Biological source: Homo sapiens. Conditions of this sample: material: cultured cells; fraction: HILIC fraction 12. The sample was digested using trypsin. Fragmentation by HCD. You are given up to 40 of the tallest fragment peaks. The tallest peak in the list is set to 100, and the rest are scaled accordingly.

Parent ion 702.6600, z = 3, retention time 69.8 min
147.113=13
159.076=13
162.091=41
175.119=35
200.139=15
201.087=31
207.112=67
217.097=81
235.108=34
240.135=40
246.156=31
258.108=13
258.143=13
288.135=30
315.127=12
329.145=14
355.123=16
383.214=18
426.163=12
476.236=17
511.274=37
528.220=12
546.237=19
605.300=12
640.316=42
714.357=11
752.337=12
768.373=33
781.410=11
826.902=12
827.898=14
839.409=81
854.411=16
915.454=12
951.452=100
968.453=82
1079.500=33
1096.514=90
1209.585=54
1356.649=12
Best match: FSAEQDAFLQEAQEQHAR picked at isotope +1 (prob. 0.90)
Modified residues: none
Theoretical neutral mass: 2103.9610 Da
Bond coverage: 13 of 17
Protein: Pericentrin (PCNT, O95613)
Organism: Homo sapiens
Precursor neutral mass: 2104.958 Da (M+1 peak)
Residues whose order the peaks leave open: F1-S2, A3-D6
Annotation:
175.119	y1
246.156	y2
383.214	y3
511.274	y4
640.316	y5
768.373	y6
839.409	y7
968.453	y8
1096.514	y9
1209.585	y10
605.300	y10²⁺
1356.649	y11
714.357	y12²⁺
235.108	b2
1079.500	y9-NH3
826.902	y14-H2O²⁺
217.097	b2-H2O
288.135	b3-H2O
207.112	a2
159.076	int(SA)
201.087	int(AE)
258.108	int(EQ)
315.127	int(QDA)
329.145	int(AEQ)